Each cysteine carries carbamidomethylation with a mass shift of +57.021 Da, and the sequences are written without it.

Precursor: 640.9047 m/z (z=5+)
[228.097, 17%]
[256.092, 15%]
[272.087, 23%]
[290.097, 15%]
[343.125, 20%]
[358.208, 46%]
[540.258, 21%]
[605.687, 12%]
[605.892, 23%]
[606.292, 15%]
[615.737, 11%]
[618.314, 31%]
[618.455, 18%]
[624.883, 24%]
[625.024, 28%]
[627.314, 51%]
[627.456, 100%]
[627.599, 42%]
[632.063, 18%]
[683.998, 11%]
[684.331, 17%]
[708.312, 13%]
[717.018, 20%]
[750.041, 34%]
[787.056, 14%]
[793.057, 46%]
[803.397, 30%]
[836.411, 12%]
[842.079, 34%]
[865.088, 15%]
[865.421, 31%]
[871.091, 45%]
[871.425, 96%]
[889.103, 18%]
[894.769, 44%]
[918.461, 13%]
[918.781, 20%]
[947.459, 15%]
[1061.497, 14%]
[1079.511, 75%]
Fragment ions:
  358.21 y3
  1079.51 y9
  540.26 y9++
  803.40 y14++
  684.00 y17+++
  717.02 y18+++
  750.04 y19+++
  793.06 y20+++
  842.08 y21+++
  871.09 y22+++
  894.77 y23+++
  1061.50 b20++
  228.10 b3-H2O
  343.13 b4-H2O
  272.09 int(SSD-H2O)
  290.10 int(SSD)
  684.33 y17+++ M+1
  871.43 y22+++ M+1
Putative peptide: ASSDSAASFEVVRQCPTAEKPEQEHTPNK
Estimated confidence: 0.90
Share of listed intensity explained: 53%; Residues whose order the peaks leave open: A1-A6, R13-C15, P16-K20, P21-T26, P27-K29

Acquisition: Species of origin: Homo sapiens. Sample details: strain: U2OS; treatment: hydroxyurea; time: 2 h; extract: His10-SUMO-2 conjugate purification (denaturing). Proteins were digested with trypsin. The data were collected using HCD fragmentation.